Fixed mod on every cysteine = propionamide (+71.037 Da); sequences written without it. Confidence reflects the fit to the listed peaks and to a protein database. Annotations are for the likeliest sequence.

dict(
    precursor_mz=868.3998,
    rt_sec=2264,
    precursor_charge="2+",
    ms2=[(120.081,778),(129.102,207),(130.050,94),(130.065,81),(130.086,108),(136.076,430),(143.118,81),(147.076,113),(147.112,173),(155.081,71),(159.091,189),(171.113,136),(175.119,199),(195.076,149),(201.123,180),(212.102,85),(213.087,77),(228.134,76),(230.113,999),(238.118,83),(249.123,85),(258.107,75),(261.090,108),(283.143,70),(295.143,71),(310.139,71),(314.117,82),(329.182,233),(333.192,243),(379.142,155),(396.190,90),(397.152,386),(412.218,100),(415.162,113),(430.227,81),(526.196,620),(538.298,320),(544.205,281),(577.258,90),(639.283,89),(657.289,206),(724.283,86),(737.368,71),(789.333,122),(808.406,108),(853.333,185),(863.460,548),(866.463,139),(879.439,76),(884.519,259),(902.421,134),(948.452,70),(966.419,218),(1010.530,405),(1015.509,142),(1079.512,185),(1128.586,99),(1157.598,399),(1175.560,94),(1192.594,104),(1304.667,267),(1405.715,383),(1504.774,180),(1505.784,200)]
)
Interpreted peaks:
147.112,y1 +K
333.192,y2 +W
577.258,y4 +ED
724.283,y5 +M[Oxidation]
853.333,y6 +E
966.419,y7 +I
1079.512,y8 +L
1192.594,y9 +L
314.117,b3 +[Formyl]-MGP
415.162,b4 +T
544.205,b5 +E
657.289,b6 +L
129.102,y1-18
130.086,y1-17
789.333,y6-64
902.421,y7-64
1015.509,y8-64
1128.586,y9-64
1175.560,y9-17
397.152,b4-18
526.196,b5-18
639.283,b6-18
159.091,immonium W
ID: [Formyl]-MGPTELLIEM[Oxidation]EDWK (confidence 85%)
PTMs: formylation on the N-terminus and oxidation on M10
Molecular formula: C76H118N16O26S2
Theoretical neutral mass: 1734.7845 Da
Error: +0.3 ppm
Share of listed intensity explained: 34%
Bond coverage: 10 of 13
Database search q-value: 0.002
From protein: Fibrinogen beta chain (FGB, P02675)
Residues: 335-348
Protein's organism: Homo sapiens
Residues the ladder does not order: M1-P3, E11-D12

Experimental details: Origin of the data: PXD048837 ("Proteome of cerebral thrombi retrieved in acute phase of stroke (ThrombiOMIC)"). The sample analysed here came from Homo sapiens. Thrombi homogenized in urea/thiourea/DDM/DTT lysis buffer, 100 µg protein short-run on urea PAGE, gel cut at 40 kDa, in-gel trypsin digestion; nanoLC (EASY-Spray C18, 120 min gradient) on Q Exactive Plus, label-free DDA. The sample: material: cerebral thrombus; clinical group: acute ischemic stroke with large vessel occlusion; treatment: mechanical thrombectomy; extract: gel portion 130-40 kDa, in-gel tryptic digest. Proteins were proteolysed with trypsin. Fragmentation: HCD.